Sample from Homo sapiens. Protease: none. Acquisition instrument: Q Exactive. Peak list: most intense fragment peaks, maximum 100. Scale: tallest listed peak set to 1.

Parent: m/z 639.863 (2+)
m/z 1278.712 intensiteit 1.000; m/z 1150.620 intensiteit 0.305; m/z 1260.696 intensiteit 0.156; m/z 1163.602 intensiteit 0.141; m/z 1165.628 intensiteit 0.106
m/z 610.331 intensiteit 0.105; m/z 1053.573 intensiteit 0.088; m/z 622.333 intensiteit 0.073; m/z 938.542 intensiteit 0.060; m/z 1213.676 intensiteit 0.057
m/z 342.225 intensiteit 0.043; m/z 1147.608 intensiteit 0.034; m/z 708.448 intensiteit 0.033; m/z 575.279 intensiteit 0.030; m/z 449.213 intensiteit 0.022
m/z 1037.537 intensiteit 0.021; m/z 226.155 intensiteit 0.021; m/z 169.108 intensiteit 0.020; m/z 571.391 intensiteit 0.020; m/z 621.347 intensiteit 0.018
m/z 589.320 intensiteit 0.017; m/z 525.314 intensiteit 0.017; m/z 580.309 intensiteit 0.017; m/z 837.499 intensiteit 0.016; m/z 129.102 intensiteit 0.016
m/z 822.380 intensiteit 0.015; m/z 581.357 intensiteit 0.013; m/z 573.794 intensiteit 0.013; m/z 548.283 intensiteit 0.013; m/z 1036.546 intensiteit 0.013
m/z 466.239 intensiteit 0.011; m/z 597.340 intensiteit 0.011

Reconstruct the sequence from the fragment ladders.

Precursor m/z 639.863, charge 2+, neutral mass 1277.711 Da.

y-ion ladder, read starting at the C-terminus, from H2O plus a proton (19.018):
y? 571.391: +552.373 = an unresolved gap
y? 708.448: +137.057 = H
y? 837.499: +129.051 = E
y? 938.542: +101.043 = T
y? 1053.573: +115.031 = D
y? 1150.620: +97.047 = P
Last y ion to MH+: 128.10 = K

The b series is read from the N-terminus and starts from a proton (1.007):
b2 226.155: +225.148 = a gap that fits K + P (order open)
b? 1147.608: +921.453 = an unresolved gap
Delta mass, final b ion to full peptide (MH+ minus water): 113.10 = L/I

The complement of y 571.391 lies 439.27 from b 1147.608: an unresolved gap

So far the sequence reads KPDTEH<gap 439.27>L, with masses in place of the unread parts. Leu and Ile weigh the same, so both are written L.

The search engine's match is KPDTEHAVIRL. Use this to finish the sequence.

AVIR weighs 439.291, for the gap of 439.27.
The peptide's calculated mass is 1277.709 Da.

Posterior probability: 0.99
Peak labels: 571.391 y5, 708.448 y6 +H, 837.499 y7 +E, 938.542 y8 +T, 1053.573 y9 +D, 1150.620 y10 +P, 226.155 b2 +KP, 1147.608 b10, 1036.546 y9-NH3, 1278.712 p